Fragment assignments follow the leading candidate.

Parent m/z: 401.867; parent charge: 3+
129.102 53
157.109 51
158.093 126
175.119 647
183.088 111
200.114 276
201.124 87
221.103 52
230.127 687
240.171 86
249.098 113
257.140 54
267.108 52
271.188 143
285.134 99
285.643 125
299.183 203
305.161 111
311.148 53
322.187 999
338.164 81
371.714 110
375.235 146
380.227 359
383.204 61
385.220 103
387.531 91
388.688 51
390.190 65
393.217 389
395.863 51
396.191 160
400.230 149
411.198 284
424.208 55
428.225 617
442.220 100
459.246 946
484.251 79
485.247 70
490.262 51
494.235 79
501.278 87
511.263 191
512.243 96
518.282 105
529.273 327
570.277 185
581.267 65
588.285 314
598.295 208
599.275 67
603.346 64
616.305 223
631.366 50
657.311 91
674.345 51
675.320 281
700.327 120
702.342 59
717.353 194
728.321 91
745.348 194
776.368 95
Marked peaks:
157.11 → y1-18
158.09 → y1-17
175.12 → y1
200.11 → b1
230.13 → y3^2+
249.10 → EH-18 internal
257.14 → HF-28 internal
267.11 → EH internal
271.19 → a2
285.13 → HF internal
285.64 → y4-18^2+
299.18 → b2
305.16 → y2-17
322.19 → y2
338.16 → y5^2+
388.69 → y6^2+
395.86 → precursor-18^3+
396.19 → precursor-17^3+
400.23 → a3
411.20 → b3-17
428.23 → b3
442.22 → y3-17
459.25 → y3
494.24 → y8-17^2+
501.28 → a4
511.26 → b4-18
512.24 → b4-17
529.27 → b4
570.28 → y4-18
588.29 → y4
598.30 → b5-18
599.28 → b5-17
616.31 → b5
657.31 → y5-18
675.32 → y5
717.35 → a6
728.32 → b6-17
745.35 → b6
776.37 → y6
Proposed peptide: (carb)-RVETSEHFR
Reliability: 0.99
Alternative assignments: -
Monoisotopic mass: 1202.5792 Da
Matched intensity: 78%
Bond coverage: 8 of 8
Protein match: Lamina-associated polypeptide 2, isoforms beta/gamma (TMPO, P42167)
Organism: Homo sapiens
Order taken from the database: none

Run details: The sample was sourced from Homo sapiens. Sample details: clinical group: histologically normal; time: adult; material: CD4+ T cells; extract: basic reversed-phase peptide fractionation; method: basic reversed-phase fractionation, LTQ Orbitrap Elite; fraction: 09. Enzymatic digestion was performed using trypsin. The technique used to fragment the peptides was HCD.